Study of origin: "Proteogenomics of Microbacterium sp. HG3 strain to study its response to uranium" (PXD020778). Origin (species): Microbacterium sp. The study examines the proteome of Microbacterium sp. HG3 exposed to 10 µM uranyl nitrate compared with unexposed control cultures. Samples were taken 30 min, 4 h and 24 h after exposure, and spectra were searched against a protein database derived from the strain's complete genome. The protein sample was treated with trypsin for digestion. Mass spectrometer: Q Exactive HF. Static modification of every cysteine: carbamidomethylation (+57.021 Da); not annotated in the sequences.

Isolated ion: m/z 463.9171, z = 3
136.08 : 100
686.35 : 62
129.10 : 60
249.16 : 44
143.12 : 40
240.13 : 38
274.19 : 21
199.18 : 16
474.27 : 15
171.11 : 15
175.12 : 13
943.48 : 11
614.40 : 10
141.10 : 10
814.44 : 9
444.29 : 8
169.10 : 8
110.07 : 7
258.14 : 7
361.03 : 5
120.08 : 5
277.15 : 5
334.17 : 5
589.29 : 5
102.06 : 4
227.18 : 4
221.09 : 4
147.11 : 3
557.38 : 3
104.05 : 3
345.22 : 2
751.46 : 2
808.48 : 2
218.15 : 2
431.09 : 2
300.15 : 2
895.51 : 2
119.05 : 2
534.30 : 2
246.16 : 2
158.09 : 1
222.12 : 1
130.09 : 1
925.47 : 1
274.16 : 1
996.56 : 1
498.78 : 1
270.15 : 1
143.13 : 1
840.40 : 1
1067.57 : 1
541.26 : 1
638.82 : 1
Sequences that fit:
1. LYGIEKPDAEVR, probability 0.99
PTMs: none
Elemental formula: C62H100N16O20
Precursor error: -0.4 ppm
Backbone bonds with an ion: 10 of 11
Observed mass: 1388.729 Da
Annotated peaks:
y1 175.12
y2 274.19
y4 474.27
y5 589.29
y6 686.35
y7 814.44
y8 943.48
y11^2 638.82
b2 277.15
b3 334.17
y1-NH3 158.09
y8-H2O 925.47
a2 249.16
GI-CO internal 143.12
GI internal 171.11
YG internal 221.09
EK-H2O internal 240.13
EK internal 258.14
GIE internal 300.15
immonium E 102.06
immonium Y 136.08
Probable co-eluting peptide: LLPATSGHGIVVAR, 3+, precursor 464.28. Ions: b2 227.18, y2 246.16, y4 444.29, y5 557.38, y6 614.40, y7 751.46, y8 808.48, y9 895.51, y10 996.56